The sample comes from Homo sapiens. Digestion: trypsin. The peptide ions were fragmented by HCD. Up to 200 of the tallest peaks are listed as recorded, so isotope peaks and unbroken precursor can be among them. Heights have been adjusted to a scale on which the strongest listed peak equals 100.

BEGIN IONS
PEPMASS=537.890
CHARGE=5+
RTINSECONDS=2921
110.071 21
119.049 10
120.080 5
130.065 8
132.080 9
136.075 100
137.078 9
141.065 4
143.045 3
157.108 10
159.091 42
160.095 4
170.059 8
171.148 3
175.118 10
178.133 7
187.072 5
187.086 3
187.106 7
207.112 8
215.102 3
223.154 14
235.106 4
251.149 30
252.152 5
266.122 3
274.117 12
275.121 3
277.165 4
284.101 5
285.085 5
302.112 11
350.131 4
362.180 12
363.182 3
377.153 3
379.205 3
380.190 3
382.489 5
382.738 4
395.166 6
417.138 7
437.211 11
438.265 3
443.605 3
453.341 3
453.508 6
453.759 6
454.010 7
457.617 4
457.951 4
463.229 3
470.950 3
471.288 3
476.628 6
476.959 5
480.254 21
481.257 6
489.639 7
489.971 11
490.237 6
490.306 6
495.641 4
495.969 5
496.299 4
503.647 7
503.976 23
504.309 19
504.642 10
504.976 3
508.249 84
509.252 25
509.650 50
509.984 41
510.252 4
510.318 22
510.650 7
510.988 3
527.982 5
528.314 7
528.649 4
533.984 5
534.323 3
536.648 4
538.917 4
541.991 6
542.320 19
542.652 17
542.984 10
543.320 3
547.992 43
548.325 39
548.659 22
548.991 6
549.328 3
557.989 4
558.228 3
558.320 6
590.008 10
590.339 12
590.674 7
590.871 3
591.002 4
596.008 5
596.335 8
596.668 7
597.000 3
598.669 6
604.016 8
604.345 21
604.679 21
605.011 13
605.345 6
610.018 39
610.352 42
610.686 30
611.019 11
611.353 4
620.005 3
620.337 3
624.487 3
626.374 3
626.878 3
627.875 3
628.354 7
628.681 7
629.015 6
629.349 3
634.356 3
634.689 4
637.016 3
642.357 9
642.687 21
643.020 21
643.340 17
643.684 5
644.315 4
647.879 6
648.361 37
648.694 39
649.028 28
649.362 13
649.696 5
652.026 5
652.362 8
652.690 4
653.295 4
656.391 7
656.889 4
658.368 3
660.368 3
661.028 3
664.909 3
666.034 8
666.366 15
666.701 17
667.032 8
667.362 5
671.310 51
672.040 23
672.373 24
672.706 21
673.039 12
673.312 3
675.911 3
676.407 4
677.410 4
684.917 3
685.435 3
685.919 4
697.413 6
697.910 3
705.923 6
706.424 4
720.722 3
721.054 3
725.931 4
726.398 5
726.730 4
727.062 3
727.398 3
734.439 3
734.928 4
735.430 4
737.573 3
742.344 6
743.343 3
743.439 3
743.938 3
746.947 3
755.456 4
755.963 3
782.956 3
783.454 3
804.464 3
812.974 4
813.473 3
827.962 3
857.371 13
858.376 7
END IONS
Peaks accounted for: [(175.118, "y1"), (664.909, "y10^2"), (443.605, "y10^3"), (476.628, "y11^3"), (509.650, "y12^3"), (547.992, "y13^3"), (610.018, "y14^3"), (648.361, "y15^3"), (672.040, "y16^3"), (726.398, "y17^3"), (251.149, "b2"), (380.190, "b3"), (437.211, "b4"), (508.249, "b5"), (671.310, "b6"), (742.344, "b7"), (857.371, "b8"), (157.108, "y1-H2O"), (590.871, "y9-NH3^2"), (656.391, "y10-NH3^2"), (705.923, "y11-NH3^2"), (755.456, "y12-NH3^2"), (812.974, "y13-NH3^2"), (362.180, "b3-H2O"), (490.237, "b5-H2O"), (653.295, "b6-H2O"), (223.154, "a2"), (480.254, "a5"), (187.072, "internal EG"), (187.106, "internal DV-CO"), (207.112, "internal AY-CO"), (215.102, "internal DV"), (235.106, "internal AY"), (274.117, "internal DW-CO"), (302.112, "internal DW"), (350.131, "internal YAD"), (417.138, "internal DWD"), (110.071, "H immonium"), (136.075, "Y immonium"), (159.091, "W immonium"), (137.078, "Y immonium iso1"), (160.095, "W immonium iso1"), (252.152, "b2 iso1"), (275.121, "internal DW-CO iso1"), (363.182, "b3-H2O iso1"), (476.959, "y11^3 iso1"), (481.257, "a5 iso1"), (509.252, "b5 iso1"), (509.984, "y12^3 iso1"), (510.252, "b5 iso2"), (510.318, "y12^3 iso2"), (510.650, "y12^3 iso3"), (548.325, "y13^3 iso1"), (548.659, "y13^3 iso2"), (548.991, "y13^3 iso3"), (610.352, "y14^3 iso1"), (610.686, "y14^3 iso2"), (611.019, "y14^3 iso3"), (648.694, "y15^3 iso1"), (649.028, "y15^3 iso2"), (649.362, "y15^3 iso3"), (656.889, "y10-NH3^2 iso1"), (672.373, "y16^3 iso1"), (672.706, "y16^3 iso2"), (673.039, "y16^3 iso3"), (706.424, "y11-NH3^2 iso1"), (726.730, "y17^3 iso1"), (727.062, "y17^3 iso2"), (727.398, "y17^3 iso3"), (743.343, "b7 iso1"), (755.963, "y12-NH3^2 iso1"), (813.473, "y13-NH3^2 iso1"), (858.376, "b8 iso1")]
Likeliest peptide: HLEGAYADWDVVMSRLRILRQR via the M+1 peak (90%)
Backbone bonds with an ion: 12 of 21
Protein match: Gamma-butyrobetaine dioxygenase (BBOX1, O75936)
Protein's organism: Homo sapiens
Residues whose order the peaks leave open: H1-L2, M13-Q21